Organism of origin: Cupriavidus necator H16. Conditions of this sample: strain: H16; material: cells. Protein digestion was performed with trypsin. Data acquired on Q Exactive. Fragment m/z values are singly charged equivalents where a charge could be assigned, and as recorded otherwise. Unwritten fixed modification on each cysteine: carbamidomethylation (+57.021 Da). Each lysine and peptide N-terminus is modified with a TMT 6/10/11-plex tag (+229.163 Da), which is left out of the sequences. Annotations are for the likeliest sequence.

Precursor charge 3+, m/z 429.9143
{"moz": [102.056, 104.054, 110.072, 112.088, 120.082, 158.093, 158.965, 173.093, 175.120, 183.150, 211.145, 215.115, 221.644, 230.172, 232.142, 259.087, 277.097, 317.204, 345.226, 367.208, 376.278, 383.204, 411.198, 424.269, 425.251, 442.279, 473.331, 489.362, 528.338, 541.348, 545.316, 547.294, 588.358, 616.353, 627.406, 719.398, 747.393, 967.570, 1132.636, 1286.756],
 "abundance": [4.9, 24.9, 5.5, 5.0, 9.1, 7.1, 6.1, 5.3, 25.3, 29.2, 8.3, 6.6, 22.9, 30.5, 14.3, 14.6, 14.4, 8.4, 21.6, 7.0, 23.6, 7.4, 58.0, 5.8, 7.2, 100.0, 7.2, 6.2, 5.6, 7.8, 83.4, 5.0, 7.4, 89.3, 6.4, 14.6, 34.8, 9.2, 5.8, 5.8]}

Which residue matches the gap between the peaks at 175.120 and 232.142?
The spacing comes out at 57.022. That corresponds to glycine (G), residue mass 57.021.

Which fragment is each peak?
175.120: y1
232.142: y2
345.226: y3
442.279: y4
221.644: y4(2+)
541.348: y5
317.204: b1
545.316: b3
616.353: b4
747.393: b5
158.093: y1-NH3
215.115: y2-NH3
424.269: y4-H2O
425.251: y4-NH3
588.358: a4
719.398: a5
183.150: int. PI-CO
211.145: int. PI
104.054: M immonium
112.088: R-NH3 immonium
230.172: cleaved tag

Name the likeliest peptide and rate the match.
{"SIDAMVPIGR": 0.99}

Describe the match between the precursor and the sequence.
The theoretical value, m/z 429.9146, yields a relative error of -0.7 ppm.

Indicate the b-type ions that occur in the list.
b1, b3, b4 and b5.

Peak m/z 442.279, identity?
That peak, m/z 442.279, is y4: the last 4 residues (PIGR), charge 1+.

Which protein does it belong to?
ATP synthase subunit alpha (atpA, Q0K5M5), residues 152 to 161.